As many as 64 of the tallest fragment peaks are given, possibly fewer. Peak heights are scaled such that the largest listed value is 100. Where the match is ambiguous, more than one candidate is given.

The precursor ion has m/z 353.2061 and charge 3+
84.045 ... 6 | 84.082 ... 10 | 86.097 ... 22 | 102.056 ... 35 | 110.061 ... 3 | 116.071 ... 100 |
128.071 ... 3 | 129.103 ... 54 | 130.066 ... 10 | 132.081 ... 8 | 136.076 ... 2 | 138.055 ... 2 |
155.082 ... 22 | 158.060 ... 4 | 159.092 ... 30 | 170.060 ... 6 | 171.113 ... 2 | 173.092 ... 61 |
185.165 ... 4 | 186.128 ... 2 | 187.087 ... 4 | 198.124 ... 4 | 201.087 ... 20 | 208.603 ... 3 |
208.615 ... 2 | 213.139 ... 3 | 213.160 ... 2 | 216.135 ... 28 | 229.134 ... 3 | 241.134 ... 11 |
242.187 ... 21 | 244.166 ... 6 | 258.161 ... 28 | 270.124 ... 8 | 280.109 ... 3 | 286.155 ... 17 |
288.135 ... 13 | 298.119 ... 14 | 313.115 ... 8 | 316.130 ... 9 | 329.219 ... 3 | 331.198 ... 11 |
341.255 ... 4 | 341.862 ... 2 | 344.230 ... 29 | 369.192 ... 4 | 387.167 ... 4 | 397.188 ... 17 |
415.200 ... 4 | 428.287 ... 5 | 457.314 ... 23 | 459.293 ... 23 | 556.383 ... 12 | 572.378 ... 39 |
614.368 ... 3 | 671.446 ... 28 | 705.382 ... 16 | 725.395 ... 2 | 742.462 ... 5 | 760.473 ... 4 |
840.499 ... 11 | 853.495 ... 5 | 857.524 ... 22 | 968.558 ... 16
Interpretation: AEWVIKSKP (99%)
PTMs: none; Calculated mass: 1056.5968 Da; Precursor error: -0.3 ppm; Share of listed intensity explained: 75%; Cleavages seen: 7 of 8; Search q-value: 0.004; Taxon: Homo sapiens; Stretches of unproven order: A1-E2
Ions assigned: {"116.071": "y1", "173.092": "a2", "572.378": "y5", "102.056": "immonium E", "159.092": "immonium W", "344.230": "int KSK", "671.446": "y6", "216.135": "int KS", "258.161": "int WV-CO", "457.314": "int IKSK", "459.293": "y4", "857.524": "y7", "86.097": "immonium L/I", "242.187": "int IK", "201.087": "b2", "286.155": "int WV", "397.188": "int EWV-H2O", "968.558": "y8-H2O", "298.119": "int EW-H2O", "288.135": "int EW-CO", "331.198": "y3", "840.499": "y7-NH3", "84.082": "immonium K-NH3", "316.130": "int EW", "84.045": "immonium E-H2O", "244.166": "y2", "428.287": "int VIKS", "387.167": "b3", "185.165": "int VI-CO", "415.200": "int EWV", "198.124": "int KS-H2O", "341.255": "int VIK", "329.219": "int IKS", "213.160": "int VI"}

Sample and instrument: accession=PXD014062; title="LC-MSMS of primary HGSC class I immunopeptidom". The specimen is from Homo sapiens. The sample: material: ovarian tumor tissue; clinical group: high-grade serous ovarian carcinoma; extract: MHC class I immunoprecipitated peptides (W6/32). No protease digestion was performed before the peptides were measured. Source instrument: Q Exactive HF.